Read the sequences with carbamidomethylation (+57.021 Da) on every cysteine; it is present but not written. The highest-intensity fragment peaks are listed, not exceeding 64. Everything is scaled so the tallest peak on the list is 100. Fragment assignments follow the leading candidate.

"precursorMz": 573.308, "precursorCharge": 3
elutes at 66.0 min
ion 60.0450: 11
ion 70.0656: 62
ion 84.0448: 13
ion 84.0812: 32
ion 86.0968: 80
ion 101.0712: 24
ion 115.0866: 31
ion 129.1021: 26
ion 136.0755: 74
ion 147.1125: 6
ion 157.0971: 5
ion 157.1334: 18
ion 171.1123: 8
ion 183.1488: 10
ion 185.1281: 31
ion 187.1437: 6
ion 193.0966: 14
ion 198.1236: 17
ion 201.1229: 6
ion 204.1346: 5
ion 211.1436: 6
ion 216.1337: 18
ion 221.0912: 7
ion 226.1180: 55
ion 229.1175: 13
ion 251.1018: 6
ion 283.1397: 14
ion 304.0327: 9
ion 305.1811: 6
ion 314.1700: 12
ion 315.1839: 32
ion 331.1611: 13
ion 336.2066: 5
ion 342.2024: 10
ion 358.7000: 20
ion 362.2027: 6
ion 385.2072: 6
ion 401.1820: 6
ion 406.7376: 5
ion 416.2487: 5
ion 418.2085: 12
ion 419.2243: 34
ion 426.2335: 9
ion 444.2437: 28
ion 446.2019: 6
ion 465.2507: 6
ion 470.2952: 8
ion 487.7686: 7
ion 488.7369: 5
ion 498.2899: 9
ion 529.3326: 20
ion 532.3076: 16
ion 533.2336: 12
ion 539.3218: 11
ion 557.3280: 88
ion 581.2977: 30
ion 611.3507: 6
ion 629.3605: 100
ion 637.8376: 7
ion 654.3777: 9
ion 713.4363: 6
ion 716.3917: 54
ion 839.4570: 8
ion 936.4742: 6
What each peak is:
60.0450: a1
70.0656: imm P
84.0448: imm Q-NH3
84.0812: imm K-NH3
86.0968: imm L/I
101.0712: imm Q
129.1021: y1-H2O
136.0755: imm Y
147.1125: y1
171.1123: LG internal
183.1488: LP-CO internal
193.0966: GY-CO internal
198.1236: b2-H2O
201.1229: DI-CO internal
204.1346: y2
211.1436: LP internal
216.1337: b2
221.0912: GY internal
226.1180: PQ internal
229.1175: DI internal
251.1018: YS internal
283.1397: PQG internal
305.1811: y3
315.1839: y7++
331.1611: b3
342.2024: DIL internal
358.7000: y8++
362.2027: y4
416.2487: a4
419.2243: y5
426.2335: b4-H2O
444.2437: b4
446.2019: PQGY internal
470.2952: KDIL internal
529.3326: a5
532.3076: y6
533.2336: PQGYS internal
539.3218: b5-H2O
557.3280: b5
581.2977: y12++
611.3507: y7-H2O
629.3605: y7
637.8376: y13++
654.3777: b6
716.3917: y8
839.4570: b8
936.4742: y10
Likeliest peptide: SKDILPQGYSPLGGTGK (99%)
Theoretical neutral mass: 1716.9046 Da
Protein's organism: Cryptococcus neoformans
Precursor neutral mass: 1716.902 Da
Stretches of unproven order: S1-K2

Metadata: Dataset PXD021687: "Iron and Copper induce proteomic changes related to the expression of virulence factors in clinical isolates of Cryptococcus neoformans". Sample species: Cryptococcus neoformans VNI. Conditions of this sample: strain: clinical isolate 2807 (VNI); material: cytoplasmic protein extract of yeast cells; medium: minimal medium. Proteolysis was carried out with trypsin. Instrument of acquisition: Q Exactive HF.